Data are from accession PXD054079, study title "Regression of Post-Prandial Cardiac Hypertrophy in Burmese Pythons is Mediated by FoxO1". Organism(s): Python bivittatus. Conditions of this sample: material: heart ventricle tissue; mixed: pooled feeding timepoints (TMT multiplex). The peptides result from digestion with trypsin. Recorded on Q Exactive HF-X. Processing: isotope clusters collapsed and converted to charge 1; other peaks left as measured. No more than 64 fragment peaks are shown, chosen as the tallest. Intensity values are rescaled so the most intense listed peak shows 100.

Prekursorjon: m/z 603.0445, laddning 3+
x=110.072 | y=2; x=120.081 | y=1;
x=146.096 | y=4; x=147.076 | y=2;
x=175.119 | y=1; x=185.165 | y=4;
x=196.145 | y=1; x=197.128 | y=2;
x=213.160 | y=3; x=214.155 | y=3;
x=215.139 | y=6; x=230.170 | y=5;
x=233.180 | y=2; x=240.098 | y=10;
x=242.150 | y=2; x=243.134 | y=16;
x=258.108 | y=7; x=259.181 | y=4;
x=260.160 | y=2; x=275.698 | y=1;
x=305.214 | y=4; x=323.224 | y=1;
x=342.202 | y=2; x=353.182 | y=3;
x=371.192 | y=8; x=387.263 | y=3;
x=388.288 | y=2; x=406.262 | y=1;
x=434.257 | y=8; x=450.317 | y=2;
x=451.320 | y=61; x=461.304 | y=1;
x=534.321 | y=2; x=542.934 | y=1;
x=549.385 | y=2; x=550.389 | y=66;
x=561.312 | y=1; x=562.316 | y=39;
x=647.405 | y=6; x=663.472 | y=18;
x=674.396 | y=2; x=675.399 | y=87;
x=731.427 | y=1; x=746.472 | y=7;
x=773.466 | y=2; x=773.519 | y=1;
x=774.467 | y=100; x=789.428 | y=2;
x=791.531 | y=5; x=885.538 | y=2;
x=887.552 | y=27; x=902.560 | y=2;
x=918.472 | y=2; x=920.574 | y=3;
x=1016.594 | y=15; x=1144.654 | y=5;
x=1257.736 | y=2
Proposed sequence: [TMTpro]-EQLVLEQLVK[TMTpro] (0.99)
Mods: a TMTpro tag on the N-terminus and a TMTpro tag on K10 | Formula: C70[13C]14H145N15[15N]4O23 | Theoretical neutral mass: 1806.1112 Da | Explained intensity: 91% | Backbone bonds with an ion: 9 of 9 | Source protein: A-kinase anchor protein 12 isoform X1 (AKAP12, A0A9F3QTQ0) | Species: Python bivittatus | Measured neutral mass: 1806.112 Da
What each peak is: 185.165 [internal LV-CO], 213.160 [internal LV], 214.155 [internal QL-CO], 215.139 [internal LE-CO], 240.098 [internal EQ-H2O], 242.150 [internal QL], 243.134 [internal LE], 258.108 [internal EQ], 275.698 [y2++], 305.214 [whole tag], 342.202 [internal VLE], 353.182 [internal LEQ-H2O], 371.192 [internal LEQ], 406.262 [a1], 434.257 [b1], 451.320 [y1], 534.321 [a2], 550.389 [y2], 562.316 [b2], 647.405 [a3], 663.472 [y3], 675.399 [b3], 746.472 [a4], 773.519 [y4-H2O], 774.467 [b4], 791.531 [y4], 887.552 [b5], 902.560 [y5-H2O], 920.574 [y5], 1016.594 [b6], 1144.654 [b7], 1257.736 [b8]